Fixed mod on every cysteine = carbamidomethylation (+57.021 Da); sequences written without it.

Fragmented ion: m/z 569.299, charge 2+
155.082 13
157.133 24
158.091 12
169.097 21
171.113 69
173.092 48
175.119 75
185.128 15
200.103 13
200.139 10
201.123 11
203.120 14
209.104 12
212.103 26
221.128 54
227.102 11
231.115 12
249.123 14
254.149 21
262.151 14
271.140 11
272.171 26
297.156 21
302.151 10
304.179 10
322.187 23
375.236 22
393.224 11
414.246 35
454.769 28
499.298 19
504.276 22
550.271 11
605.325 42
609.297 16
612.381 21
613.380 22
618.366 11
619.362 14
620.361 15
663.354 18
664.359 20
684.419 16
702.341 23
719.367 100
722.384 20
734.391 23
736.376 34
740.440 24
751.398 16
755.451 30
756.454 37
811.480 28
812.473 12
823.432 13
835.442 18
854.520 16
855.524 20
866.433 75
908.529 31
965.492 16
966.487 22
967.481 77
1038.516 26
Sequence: VATFNTELSR 99%
Monoisotopic mass: 1136.5826 Da | Share of listed intensity explained: 36% | Cleavages seen: 9 of 9 | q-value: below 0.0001 | Protein: Endonuclease/exonuclease/phosphatase domain-containing protein (SPO0213, Q5LX09) | Protein positions: 23-32 | Measured neutral mass: 1136.583 Da | Order not fixed by the main ion series: none
Peak labels:
158.091 y(1)-NH3
171.113 b(2)
175.119 y(1)
254.149 b(3)-H2O
262.151 y(2)
375.236 y(3)
504.276 y(4)
605.325 y(5)
702.341 y(6)-NH3
719.367 y(6)
866.433 y(7)
967.481 y(8)
1038.516 y(9)
Further peaks fit a co-eluting peptide: ASAPAQINIPR [z=2] - y(2) 272.171, y(4) 499.298, y(5) 612.381, y(6) 740.440, y(7) 811.480, y(8) 908.529

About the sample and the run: The study covers Alteromonas macleodii and Ruegeria pomeroyi DSS-3. Conditions of this sample: strain: DSS-3; material: cells; medium: acetate. Digested with trypsin. Spectra were acquired on Orbitrap Fusion.